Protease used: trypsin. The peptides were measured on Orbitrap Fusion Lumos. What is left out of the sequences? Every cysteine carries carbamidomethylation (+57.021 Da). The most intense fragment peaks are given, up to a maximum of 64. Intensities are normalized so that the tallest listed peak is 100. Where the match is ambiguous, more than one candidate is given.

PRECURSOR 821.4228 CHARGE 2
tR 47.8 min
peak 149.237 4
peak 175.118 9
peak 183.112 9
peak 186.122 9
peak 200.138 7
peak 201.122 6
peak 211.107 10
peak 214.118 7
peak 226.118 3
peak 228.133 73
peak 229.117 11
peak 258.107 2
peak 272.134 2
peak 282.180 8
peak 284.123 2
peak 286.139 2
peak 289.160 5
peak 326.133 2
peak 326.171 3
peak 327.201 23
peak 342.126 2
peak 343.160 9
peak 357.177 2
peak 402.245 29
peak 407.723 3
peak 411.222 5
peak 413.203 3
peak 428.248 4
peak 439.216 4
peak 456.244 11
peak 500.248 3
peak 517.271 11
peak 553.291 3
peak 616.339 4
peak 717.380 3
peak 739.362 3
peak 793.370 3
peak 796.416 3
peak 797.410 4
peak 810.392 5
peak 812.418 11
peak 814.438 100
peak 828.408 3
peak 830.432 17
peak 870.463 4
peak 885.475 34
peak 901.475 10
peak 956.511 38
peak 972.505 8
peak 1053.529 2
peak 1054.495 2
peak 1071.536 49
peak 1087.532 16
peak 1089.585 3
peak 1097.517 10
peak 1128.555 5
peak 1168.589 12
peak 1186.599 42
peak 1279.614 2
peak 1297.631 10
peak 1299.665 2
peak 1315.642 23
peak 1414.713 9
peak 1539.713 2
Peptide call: none found